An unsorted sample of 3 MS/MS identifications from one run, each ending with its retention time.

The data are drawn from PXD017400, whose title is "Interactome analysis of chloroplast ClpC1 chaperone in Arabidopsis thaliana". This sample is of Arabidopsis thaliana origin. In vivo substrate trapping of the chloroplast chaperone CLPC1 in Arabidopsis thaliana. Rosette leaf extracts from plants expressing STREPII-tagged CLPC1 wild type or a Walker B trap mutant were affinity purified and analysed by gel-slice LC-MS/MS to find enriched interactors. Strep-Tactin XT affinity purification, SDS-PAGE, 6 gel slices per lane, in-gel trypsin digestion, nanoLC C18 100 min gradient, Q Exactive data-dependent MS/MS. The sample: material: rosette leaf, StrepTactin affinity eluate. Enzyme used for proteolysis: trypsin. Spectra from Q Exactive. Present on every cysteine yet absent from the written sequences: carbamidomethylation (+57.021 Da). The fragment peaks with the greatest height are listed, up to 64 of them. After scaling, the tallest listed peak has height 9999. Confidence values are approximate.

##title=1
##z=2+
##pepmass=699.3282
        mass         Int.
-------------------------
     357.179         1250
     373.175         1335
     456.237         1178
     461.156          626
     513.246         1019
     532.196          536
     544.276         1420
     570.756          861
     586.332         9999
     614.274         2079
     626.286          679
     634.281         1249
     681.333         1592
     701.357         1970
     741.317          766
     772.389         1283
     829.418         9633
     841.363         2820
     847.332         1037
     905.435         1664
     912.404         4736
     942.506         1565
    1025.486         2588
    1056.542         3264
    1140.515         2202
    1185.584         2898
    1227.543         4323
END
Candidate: GLSDLACHYFSK
ID confidence: 0.99
Labelled peaks: 373.175 b4, 461.156 internal-CHY, 513.246 y8++, 532.196 internal-ACHY, 544.276 y4, 570.756 y9++, 614.274 y10++, 681.333 y5, 841.363 y6, 912.404 y7, 1025.486 y8, 1140.515 y9, 1227.543 y10
Another precursor seems to contribute: VLENLGADPSNIR/2 at m/z 699.37, with 586.332 y5, 701.357 y6, 772.389 y7, 829.418 y8, 1056.542 y10, 1185.584 y11
Retention time: 33.1 min

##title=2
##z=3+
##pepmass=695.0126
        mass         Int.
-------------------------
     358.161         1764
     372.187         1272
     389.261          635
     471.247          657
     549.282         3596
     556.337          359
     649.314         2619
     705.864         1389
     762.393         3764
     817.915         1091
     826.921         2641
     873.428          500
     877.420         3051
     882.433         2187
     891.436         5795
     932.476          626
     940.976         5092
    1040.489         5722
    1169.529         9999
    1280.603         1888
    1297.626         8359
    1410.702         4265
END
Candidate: AMVEELLKEYDNVCTLR
ID confidence: 0.99
Labelled peaks: 358.161 internal-VEE, 471.247 internal-VEEL, 549.282 y4, 649.314 y10++, 705.864 y11++, 762.393 y6, 817.915 y13-H2O++, 826.921 y13++, 877.420 y7, 882.433 y14-H2O++, 891.436 y14++, 940.976 y15++, 1040.489 y8, 1169.529 y9, 1280.603 y10-NH3, 1297.626 y10, 1410.702 y11
Retention time: 42.4 min

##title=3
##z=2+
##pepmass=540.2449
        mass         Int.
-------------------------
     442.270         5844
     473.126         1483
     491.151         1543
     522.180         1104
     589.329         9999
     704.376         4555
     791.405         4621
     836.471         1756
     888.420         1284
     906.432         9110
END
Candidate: [Acetyl]-MDSDFGIPR
ID confidence: 0.99
Labelled peaks: 442.270 y4, 473.126 b4-H2O, 491.151 b4, 704.376 y6, 791.405 y7, 888.420 y8-H2O, 906.432 y8
Retention time: 38.1 min